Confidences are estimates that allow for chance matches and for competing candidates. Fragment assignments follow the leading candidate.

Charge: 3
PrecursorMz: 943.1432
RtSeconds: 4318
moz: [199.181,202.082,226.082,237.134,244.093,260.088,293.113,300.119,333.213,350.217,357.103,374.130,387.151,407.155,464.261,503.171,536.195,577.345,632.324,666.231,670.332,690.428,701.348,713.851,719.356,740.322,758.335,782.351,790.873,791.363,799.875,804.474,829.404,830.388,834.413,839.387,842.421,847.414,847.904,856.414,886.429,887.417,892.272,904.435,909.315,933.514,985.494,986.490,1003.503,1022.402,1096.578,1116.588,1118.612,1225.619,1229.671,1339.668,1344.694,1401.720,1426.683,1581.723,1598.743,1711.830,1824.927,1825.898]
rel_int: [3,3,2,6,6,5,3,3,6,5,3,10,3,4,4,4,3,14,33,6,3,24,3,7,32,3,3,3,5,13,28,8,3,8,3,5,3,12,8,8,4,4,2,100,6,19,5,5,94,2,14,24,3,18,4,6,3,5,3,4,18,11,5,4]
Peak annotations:
  333.213 y3 +SVK
  632.324 y6 +PSD
  719.356 y7 +S
  847.414 y8 +Q
  904.435 y9 +G
  1003.503 y10 +V
  1116.588 y11 +I
  1229.671 y12 +L
  1344.694 y13 +D
  1401.720 y14 +G
  237.134 b2 +VH
  350.217 b3 +L
  464.261 b4 +N
  577.345 b5 +L
  690.428 b6 +I
  804.474 b7 +N
  933.514 b8 +E
  1096.578 b9 +Y
  1225.619 b10 +E
  1339.668 b11 +N
  670.332 b11(2+)
  1426.683 b12 +S
  713.851 b12(2+)
  1598.743 b14 +GD
  799.875 b14(2+)
  1711.830 b15 +L
  856.414 b15(2+)
  701.348 y7-H2O
  829.404 y8-H2O
  830.388 y8-NH3
  886.429 y9-H2O
  887.417 y9-NH3
  985.494 y10-H2O
  1581.723 b14-NH3
  790.873 b14-H2O(2+)
  791.363 b14-NH3(2+)
  847.904 b15-NH3(2+)
  202.082 int. NS
  226.082 int. NE-H2O
  244.093 int. NE
  260.088 int. SGD
  293.113 int. EY
  300.119 int. PSD
  374.130 int. NSGD
  387.151 int. SPSD
  407.155 int. NEY
  536.195 int. NEYE
  986.490 y10-H2O isotope
Candidate peptides: {"VHLNLINEYENSGDLIVGQSPSDSVK": "99%"}
Mods: none
Calculated mass: 2826.4036 Da
Mass error: +1.5 ppm
Share of listed intensity explained: 91%
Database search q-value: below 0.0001

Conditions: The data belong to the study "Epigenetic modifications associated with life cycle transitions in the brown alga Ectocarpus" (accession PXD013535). Source species: Ectocarpus siliculosus. Sample conditions: strain: Ec32; material: histones from isolated nuclei; extract: acid-extracted histones, SDS-PAGE gel band, protease digest. Protease: trypsin. Instrument = Q Exactive HF-X; fragmentation = HCD.